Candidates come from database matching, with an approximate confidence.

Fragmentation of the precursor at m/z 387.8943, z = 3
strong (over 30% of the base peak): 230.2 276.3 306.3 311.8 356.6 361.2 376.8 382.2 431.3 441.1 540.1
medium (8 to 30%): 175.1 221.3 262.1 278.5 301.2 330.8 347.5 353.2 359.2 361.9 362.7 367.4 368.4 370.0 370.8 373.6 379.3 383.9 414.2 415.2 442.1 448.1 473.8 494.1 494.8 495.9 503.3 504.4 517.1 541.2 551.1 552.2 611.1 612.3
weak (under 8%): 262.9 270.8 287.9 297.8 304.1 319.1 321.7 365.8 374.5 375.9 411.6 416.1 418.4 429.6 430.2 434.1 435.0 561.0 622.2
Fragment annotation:
y_4++	270.8
b_3++	276.3
y_2	304.1
y_5++	306.3
b_4++	311.8
b_5++	361.2
b_2	414.2
b_2 isotope	415.2
b_6++	429.6
y_3	441.1
y_3 isotope	442.1
b_7++	494.1
y_4	540.1
y_4 isotope	541.2
y_5	611.1
y_5 isotope	612.3
b_4	622.2
Putative peptide: (+229.16)-LAHAVHER [98%]
Mods: a TMT 6/10/11-plex tag on the N-terminus | Chemical formula: C48[13C]4H85N16[15N]O13 | Theoretical neutral mass: 1160.6617 Da | Precursor mass error: -0.6 ppm | Source protein: Acyl-coenzyme A thioesterase 1 (Acot1, O55137) | Location: 120-127 | Organism: Mus musculus | Measured neutral mass: 1160.661 Da

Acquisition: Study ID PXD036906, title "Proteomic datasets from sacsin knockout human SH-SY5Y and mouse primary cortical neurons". Organism: Mus musculus. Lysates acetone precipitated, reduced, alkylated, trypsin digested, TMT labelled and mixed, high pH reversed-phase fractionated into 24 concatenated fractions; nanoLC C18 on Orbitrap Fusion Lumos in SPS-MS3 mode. The proteins were cleaved with trypsin. Precursor fragmentation: CID. The fragment scans are low resolution (about ±0.5 m/z).